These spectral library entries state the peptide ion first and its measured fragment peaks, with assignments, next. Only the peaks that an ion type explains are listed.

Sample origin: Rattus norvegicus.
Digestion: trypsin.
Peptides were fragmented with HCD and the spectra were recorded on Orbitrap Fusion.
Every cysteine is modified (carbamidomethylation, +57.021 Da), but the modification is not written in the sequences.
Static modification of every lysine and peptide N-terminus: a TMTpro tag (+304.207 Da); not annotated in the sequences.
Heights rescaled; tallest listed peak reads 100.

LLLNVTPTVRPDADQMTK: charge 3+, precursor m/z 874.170
244.093 10 "internal-DQ"
305.214 52 "tag ion"
390.304 38 "a1"
418.299 100 "b1"
451.320 50 "y1"
503.387 10 "a2"
531.382 60 "b2"
552.368 20 "y2"
644.466 33 "b3"
683.406 10 "y3"
706.450 19 "b10^2"
732.892 9 "y10^2"
758.510 32 "b4"
794.439 10 "y4-NH3"
811.466 19 "y4"
812.490 23 "b12^2"
857.577 19 "b5"
868.497 8 "precursor-NH3^3"
882.467 12 "y13^2"
905.522 31 "b14^2"
958.624 19 "b6"
989.021 13 "y15^2"
997.530 18 "y6"
1045.563 16 "y16^2"
1093.599 6 "y17-NH3^2"
1102.107 16 "y17^2"
1209.608 8 "y8"
Estimated probability: 99%

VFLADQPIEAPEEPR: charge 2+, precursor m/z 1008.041
158.093 4 "y1-NH3"
175.119 13 "y1"
183.149 4 "internal-PI-CO"
211.144 4 "internal-PI"
227.102 5 "internal-PE"
255.145 19 "y2-NH3"
272.172 100 "y2"
305.214 34 "tag ion"
340.186 4 "internal-PIE"
356.145 8 "internal-PEE"
376.288 46 "a1"
383.204 3 "y3-H2O"
384.188 3 "y3-NH3"
401.214 10 "y3"
404.283 77 "b1"
411.224 6 "internal-PIEA"
523.357 8 "a2"
551.351 39 "b2"
610.283 10 "y5-NH3"
627.309 21 "y5"
636.439 6 "a3"
664.435 30 "b3"
681.320 3 "y6-NH3"
698.346 61 "y6"
735.472 15 "b4"
827.388 6 "y7"
850.499 34 "b5"
950.561 4 "a6"
978.557 23 "b6"
1037.526 28 "y9"
1147.572 12 "y10-H2O"
1148.559 28 "y10-NH3"
1165.584 41 "y10"
1280.610 9 "y11"
1317.735 6 "b9"
1351.648 13 "y12"
1388.771 3 "b10"
1464.730 10 "y13"
1611.801 19 "y14"
Estimated probability: 99%